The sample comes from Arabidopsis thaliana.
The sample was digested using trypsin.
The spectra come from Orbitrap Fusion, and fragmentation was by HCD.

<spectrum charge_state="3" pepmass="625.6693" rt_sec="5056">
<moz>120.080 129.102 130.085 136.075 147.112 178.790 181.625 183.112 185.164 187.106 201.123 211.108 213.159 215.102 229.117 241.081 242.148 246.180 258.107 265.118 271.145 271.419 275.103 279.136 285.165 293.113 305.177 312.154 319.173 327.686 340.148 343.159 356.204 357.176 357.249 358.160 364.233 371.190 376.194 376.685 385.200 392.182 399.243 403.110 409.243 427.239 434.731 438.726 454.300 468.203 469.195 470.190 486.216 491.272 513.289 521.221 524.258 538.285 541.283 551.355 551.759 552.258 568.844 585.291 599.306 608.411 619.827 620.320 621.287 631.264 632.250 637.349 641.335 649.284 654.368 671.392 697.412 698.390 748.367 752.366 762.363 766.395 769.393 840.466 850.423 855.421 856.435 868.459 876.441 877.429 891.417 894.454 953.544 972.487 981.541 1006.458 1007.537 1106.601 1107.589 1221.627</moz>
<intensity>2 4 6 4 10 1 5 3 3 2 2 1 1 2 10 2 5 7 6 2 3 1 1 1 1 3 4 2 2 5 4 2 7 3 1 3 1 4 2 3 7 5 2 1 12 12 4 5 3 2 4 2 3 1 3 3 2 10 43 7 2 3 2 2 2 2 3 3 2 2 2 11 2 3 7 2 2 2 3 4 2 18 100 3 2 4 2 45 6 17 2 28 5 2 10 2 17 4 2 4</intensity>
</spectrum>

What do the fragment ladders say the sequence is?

In neutral form, the 3+ precursor at m/z 625.6693 has a mass of 1873.986 Da.

With water plus a proton (19.018) as the starting point, the y ladder from the C-terminus reads:
y1 147.112: +128.094 = K
y2 246.180: +99.068 = V
y3 409.243: +163.063 = Y
y4 538.285: +129.042 = E
y5 637.349: +99.064 = V
y6 766.395: +129.046 = E
y7 894.454: +128.059 = Q
y8 1007.537: +113.083 = L/I
y9 1106.601: +99.064 = V
y10 1221.627: +115.026 = D
Step from the last y ion to MH+: 653.37 = an unassigned stretch

Reading the b ions from the N-terminus, with a proton (1.007) as the start:
b? 285.165: +284.158 = perhaps Q + R (order unknown)
b? 356.204: +71.039 = A
b? 427.239: +71.035 = A
b? 541.283: +114.044 = N
b? 654.368: +113.085 = L/I
b? 769.393: +115.025 = D
b? 868.459: +99.066 = V
b? 981.541: +113.082 = L/I

Together the steps give <284.158>AANLDVLQEVEYVK, with each open stretch written as its mass. L = Leu or Ile.

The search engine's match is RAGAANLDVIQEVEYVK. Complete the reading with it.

Gap 284.158 -> RAG (284.160)
Peptide mass: 1873.990 Da (calculated).

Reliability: firm
Ions assigned:
147.112 y1
246.180 y2
409.243 y3
538.285 y4
637.349 y5
766.395 y6
894.454 y7
1007.537 y8
1106.601 y9
1221.627 y10
285.165 b3
356.204 b4
427.239 b5
541.283 b6
271.145 b6^2
654.368 b7
327.686 b7^2
769.393 b8
385.200 b8^2
868.459 b9
434.731 b9^2
981.541 b10
491.272 b10^2
619.827 b12^2
129.102 y1-H2O
130.085 y1-NH3
620.320 y5-NH3
876.441 y7-H2O
877.429 y7-NH3
438.726 y7-H2O^2
524.258 b6-NH3
319.173 b7-NH3^2
752.366 b8-NH3
376.194 b8-H2O^2
376.685 b8-NH3^2
856.435 b16-NH3^2
399.243 a5
513.289 a6
840.466 a9
953.544 a10
185.164 internal VI-CO
187.106 internal DV-CO
201.123 internal LD-CO
213.159 internal VI
215.102 internal DV
229.117 internal LD
242.148 internal IQ
258.107 internal QE
265.118 internal EY-CO
275.103 internal EY-H2O
293.113 internal EY
340.148 internal EVE-H2O
343.159 internal NLD
357.176 internal QEV
358.160 internal EVE
371.190 internal IQE
392.182 internal VEY
486.216 internal QEVE
521.221 internal EVEY
136.075 immonium Y